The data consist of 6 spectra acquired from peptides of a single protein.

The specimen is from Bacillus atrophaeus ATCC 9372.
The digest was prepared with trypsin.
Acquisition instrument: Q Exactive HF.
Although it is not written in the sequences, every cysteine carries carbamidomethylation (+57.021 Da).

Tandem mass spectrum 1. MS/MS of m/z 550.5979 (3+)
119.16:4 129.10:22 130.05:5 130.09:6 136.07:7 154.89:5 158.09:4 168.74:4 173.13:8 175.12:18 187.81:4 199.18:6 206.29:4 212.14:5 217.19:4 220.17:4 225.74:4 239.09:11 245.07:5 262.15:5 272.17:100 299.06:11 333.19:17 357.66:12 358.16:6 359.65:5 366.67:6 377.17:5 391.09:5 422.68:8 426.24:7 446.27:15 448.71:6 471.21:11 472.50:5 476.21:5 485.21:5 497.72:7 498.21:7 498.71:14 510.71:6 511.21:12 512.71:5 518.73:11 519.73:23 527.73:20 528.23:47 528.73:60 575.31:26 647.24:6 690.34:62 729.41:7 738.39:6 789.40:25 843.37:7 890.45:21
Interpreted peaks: [(175.12, "y1"), (262.15, "y2"), (333.19, "y3"), (446.27, "y4"), (575.31, "y5"), (690.34, "y6"), (789.40, "y7"), (890.45, "y8"), (647.24, "b5"), (158.09, "y1-NH3"), (843.37, "b7-H2O"), (422.68, "b7-NH3^2+"), (358.16, "internal DEI"), (391.09, "internal DDC")]
Peptide call: QKDDCITVDEIASR
Probability correct: 99%

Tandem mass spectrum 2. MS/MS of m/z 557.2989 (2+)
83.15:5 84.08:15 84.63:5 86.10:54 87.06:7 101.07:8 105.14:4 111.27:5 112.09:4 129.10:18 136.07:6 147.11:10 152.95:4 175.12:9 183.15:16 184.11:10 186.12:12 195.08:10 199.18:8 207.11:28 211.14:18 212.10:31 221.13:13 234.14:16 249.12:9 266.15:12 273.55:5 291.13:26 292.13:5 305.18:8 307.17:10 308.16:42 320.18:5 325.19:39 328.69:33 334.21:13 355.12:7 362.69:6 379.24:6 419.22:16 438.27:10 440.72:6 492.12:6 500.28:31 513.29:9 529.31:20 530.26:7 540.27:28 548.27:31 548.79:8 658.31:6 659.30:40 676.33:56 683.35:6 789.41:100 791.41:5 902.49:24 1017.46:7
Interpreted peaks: [(147.11, "y1"), (234.14, "y2"), (305.18, "y3"), (419.22, "y4"), (548.27, "y5"), (676.33, "y6"), (789.41, "y7"), (902.49, "y8"), (500.28, "y9^2+"), (212.10, "b2"), (325.19, "b3"), (438.27, "b4"), (129.10, "y1-H2O"), (530.26, "y5-H2O"), (658.31, "y6-H2O"), (659.30, "y6-NH3"), (195.08, "b2-NH3"), (307.17, "b3-H2O"), (308.16, "b3-NH3"), (791.41, "b7-H2O"), (87.06, "a1"), (184.11, "a2"), (183.15, "internal PL-CO"), (211.14, "internal PL"), (84.08, "imm. K-NH3"), (86.10, "imm. L/I"), (101.07, "imm. Q")]
Peptide call: NPLLQENASK
Probability correct: 99%

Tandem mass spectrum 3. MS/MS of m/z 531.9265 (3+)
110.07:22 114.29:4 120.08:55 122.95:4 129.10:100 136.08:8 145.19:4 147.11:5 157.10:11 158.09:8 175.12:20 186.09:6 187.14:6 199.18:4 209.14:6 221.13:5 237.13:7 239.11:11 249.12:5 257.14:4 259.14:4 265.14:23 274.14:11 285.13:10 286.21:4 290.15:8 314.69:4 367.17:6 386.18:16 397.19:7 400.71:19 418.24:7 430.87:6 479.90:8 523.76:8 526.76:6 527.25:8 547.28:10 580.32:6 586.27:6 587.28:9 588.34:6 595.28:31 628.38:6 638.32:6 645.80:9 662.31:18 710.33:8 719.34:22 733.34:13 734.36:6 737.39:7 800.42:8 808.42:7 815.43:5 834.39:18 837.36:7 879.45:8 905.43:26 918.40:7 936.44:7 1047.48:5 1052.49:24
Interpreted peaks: [(175.12, "y1"), (290.15, "y2"), (418.24, "y3"), (547.28, "y4"), (274.14, "y4^2+"), (662.31, "y5"), (733.34, "y6"), (367.17, "y6^2+"), (834.39, "y7"), (905.43, "y8"), (1052.49, "y9"), (526.76, "y9^2+"), (595.28, "y10^2+"), (645.80, "y11^2+"), (430.87, "y11^3+"), (719.34, "y12^2+"), (157.10, "b2"), (1047.48, "b10"), (710.33, "b13^2+"), (158.09, "y1-NH3"), (265.14, "y4-H2O^2+"), (586.27, "y10-H2O^2+"), (129.10, "a2"), (221.13, "internal FT-CO"), (239.11, "internal TH"), (249.12, "internal FT"), (257.14, "internal HF-CO"), (285.13, "internal HF"), (386.18, "internal FTH"), (110.07, "imm. H"), (120.08, "imm. F")]
Peptide call: GVFTHFATADEKDR
Probability correct: 99%

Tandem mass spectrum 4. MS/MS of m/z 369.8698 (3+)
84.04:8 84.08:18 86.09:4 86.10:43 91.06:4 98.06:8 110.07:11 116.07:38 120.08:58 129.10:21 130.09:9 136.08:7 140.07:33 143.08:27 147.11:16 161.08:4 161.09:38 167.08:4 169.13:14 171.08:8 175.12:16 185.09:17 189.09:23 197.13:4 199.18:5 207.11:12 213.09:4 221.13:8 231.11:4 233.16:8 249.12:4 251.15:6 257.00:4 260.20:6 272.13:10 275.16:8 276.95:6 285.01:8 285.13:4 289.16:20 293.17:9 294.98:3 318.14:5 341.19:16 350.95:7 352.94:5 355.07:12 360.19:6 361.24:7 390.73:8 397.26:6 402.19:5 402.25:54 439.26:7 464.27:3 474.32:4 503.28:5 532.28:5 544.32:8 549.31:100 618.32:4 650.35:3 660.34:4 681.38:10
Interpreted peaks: [(147.11, "y1"), (260.20, "y2"), (397.26, "y3"), (544.32, "y4"), (681.38, "y5"), (341.19, "y5^2+"), (390.73, "y6^2+"), (439.26, "y7^2+"), (293.17, "y7^3+"), (129.10, "y1-H2O"), (130.09, "y1-NH3"), (213.09, "b2-H2O"), (618.32, "internal PVHFH"), (84.04, "imm. E-H2O"), (84.08, "imm. K-NH3"), (86.10, "imm. L/I"), (110.07, "imm. H"), (120.08, "imm. F")]
Peptide call: ETPVHFHLK
Probability correct: 99%

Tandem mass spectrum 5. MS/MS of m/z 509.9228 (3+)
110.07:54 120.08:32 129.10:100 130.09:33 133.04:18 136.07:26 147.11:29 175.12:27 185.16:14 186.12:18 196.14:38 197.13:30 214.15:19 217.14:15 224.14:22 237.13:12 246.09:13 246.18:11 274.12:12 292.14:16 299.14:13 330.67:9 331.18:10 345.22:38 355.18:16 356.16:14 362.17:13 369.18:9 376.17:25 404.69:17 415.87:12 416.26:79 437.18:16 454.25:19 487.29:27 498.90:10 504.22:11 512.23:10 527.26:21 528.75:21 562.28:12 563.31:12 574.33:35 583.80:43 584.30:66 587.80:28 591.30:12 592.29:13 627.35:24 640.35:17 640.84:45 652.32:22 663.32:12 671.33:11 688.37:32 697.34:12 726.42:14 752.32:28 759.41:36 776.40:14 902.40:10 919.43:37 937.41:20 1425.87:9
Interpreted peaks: [(175.12, "y1"), (345.22, "y3"), (416.26, "y4"), (487.29, "y5"), (574.33, "y6"), (688.37, "y7"), (759.41, "y8"), (919.43, "y9"), (528.75, "y10^2+"), (902.40, "y9-NH3"), (224.14, "b2-H2O"), (355.18, "b3-H2O"), (356.16, "b3-NH3"), (454.25, "b4-H2O"), (591.30, "b5-H2O"), (592.29, "b5-NH3"), (752.32, "b6-NH3"), (376.17, "b6-H2O^2+"), (512.23, "b9-H2O^2+"), (214.15, "a2"), (110.07, "imm. H"), (133.04, "imm. C(cam)")]
Peptide call: QLMVHCANSAAGLR
Probability correct: 99%

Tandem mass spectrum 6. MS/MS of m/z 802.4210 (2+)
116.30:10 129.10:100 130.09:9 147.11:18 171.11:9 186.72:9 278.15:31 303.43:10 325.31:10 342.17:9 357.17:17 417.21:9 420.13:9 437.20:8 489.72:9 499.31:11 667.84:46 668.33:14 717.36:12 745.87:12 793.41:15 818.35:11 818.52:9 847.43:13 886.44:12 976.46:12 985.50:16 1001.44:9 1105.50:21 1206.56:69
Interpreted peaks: [(147.11, "y1"), (278.15, "y2"), (847.43, "y7"), (976.46, "y8"), (1105.50, "y9"), (1206.56, "y10"), (667.84, "y11^2+"), (717.36, "y12^2+"), (745.87, "y13^2+"), (171.11, "b2"), (499.31, "b5"), (886.44, "b8"), (985.50, "b9"), (129.10, "y1-H2O"), (130.09, "y1-NH3"), (793.41, "precursor-H2O^2+"), (342.17, "internal VQN"), (357.17, "internal EVQ")]
Peptide call: LGVKTEEEVQNVMK
Probability correct: 99%

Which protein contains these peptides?
Alanine racemase (BATR1942_21060, A0ABN3ZN09).

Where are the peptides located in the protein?
ETPVHFHLK (122-130), LGVKTEEEVQNVMK (138-151), GVFTHFATADEKDR (163-176), QLMVHCANSAAGLR (197-210), QKDDCITVDEIASR (336-349), NPLLQENASK (380-389).

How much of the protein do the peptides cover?
Sequence coverage: 75/389 residues, 19%.